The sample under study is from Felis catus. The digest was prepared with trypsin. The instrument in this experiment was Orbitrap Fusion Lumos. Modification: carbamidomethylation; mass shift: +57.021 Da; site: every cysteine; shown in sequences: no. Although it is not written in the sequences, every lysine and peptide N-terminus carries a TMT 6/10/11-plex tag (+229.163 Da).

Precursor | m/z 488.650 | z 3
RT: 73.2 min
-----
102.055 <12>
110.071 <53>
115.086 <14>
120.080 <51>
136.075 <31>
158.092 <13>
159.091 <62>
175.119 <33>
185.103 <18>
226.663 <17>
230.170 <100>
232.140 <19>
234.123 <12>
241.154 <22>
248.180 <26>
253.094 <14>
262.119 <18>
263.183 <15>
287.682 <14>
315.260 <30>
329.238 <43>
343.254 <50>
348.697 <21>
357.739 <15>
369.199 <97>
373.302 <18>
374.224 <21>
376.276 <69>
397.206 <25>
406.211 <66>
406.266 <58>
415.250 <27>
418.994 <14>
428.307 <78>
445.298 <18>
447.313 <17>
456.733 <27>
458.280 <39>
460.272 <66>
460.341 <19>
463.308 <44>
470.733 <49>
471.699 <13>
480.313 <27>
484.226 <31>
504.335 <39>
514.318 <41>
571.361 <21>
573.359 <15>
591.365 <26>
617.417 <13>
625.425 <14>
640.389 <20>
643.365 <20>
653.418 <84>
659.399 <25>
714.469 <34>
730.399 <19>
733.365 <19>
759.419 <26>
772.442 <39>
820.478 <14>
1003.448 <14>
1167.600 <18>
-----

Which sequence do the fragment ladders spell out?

A precursor at m/z 488.650 with charge 3+ means a neutral mass of 1462.928 Da.

Here is the y series, read from the C-terminus and starting from water plus a proton (19.018):
y1 376.276: +357.258 = K(+229.16)
y2 504.335: +128.059 = Q
y3 617.417: +113.082 = L/I
y4 714.469: +97.052 = P
Subtracting the last y ion from MH+: 749.47 = possibly K(+229.16) + Y, after taking off the terminal +229.16

b-ion ladder, read starting at the N-terminus, from a single proton (1.007):
b1 329.238: +328.231 = V with the terminal +229.16
b2 428.307: +99.069 = V
b4 653.418: +225.111 = possibly P + Q

Given the precursor mass, the b ion at 653.418 and the y ion at 714.469 break bonds that are 97.06 apart: P

From these steps alone: VV<225.111>PPLQK. L is written for L/I.

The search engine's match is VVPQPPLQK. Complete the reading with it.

225.111: PQ, 225.111 by calculation
The whole peptide comes to 1462.928 Da, against 1462.928 measured.

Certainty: 0.99
Peaks accounted for:
230.17	tag ion
329.24	b1
357.74	y4^2+
376.28	y1
406.27	y5^2+
428.31	b2
504.34	y2
617.42	y3
625.43	a4
653.42	b4
714.47	y4